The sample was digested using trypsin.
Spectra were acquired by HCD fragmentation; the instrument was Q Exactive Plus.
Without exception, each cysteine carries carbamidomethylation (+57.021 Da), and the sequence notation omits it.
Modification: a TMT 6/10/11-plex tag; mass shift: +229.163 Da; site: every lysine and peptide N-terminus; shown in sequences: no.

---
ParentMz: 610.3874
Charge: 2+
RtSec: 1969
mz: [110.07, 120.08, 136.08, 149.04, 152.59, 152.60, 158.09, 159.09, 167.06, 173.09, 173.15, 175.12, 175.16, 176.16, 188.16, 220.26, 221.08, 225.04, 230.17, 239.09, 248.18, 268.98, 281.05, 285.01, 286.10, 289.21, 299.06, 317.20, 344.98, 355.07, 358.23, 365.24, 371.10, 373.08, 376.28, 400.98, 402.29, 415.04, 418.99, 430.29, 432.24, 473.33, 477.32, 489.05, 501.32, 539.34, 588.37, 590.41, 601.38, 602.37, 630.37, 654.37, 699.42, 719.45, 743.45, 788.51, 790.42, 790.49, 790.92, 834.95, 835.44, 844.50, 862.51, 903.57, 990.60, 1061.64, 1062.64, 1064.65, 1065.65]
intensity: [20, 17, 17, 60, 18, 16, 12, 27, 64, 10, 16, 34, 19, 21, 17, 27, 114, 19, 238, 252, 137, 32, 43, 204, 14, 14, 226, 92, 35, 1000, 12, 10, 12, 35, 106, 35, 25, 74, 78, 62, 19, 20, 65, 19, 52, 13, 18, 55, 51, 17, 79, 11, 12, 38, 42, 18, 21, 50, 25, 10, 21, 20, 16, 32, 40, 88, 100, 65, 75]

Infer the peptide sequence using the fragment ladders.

The uncharged mass of the precursor at m/z 610.3874 (2+) is 1218.760 Da.

Beginning at water plus a proton (19.018), read the y ions from the C-terminus:
y1 376.28: +357.26 = K(+229.16)
y2 477.32: +101.04 = T
y3 590.41: +113.09 = L/I
y4 719.45: +129.04 = E
y5 790.49: +71.04 = A
y6 903.57: +113.08 = L/I
Remainder from the last y ion to MH+: 316.20 = S with the terminal +229.16

b ladder, starting at 1.007 for a proton, read from the N-terminus:
b1 317.20: +316.19 = S with the terminal +229.16
b2 430.29: +113.09 = L/I
b3 501.32: +71.03 = A
b4 630.37: +129.05 = E
b5 743.45: +113.08 = L/I
b6 844.50: +101.05 = T
Remaining mass between the last b ion and MH+ - H2O: 357.26 = K(+229.16)

The peptide assignment is SLAELTK, for which the calculated mass is 1218.759 Da. Telling L from I takes more than these masses.

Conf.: 0.99
Ions assigned:
mz,ion
376.28,y1
477.32,y2
590.41,y3
719.45,y4
790.49,y5
903.57,y6
317.20,b1
430.29,b2
501.32,b3
630.37,b4
743.45,b5
844.50,b6
289.21,a1
402.29,a2
473.33,a3
602.37,a4
601.38,parent-H2O²⁺
230.17,tag ion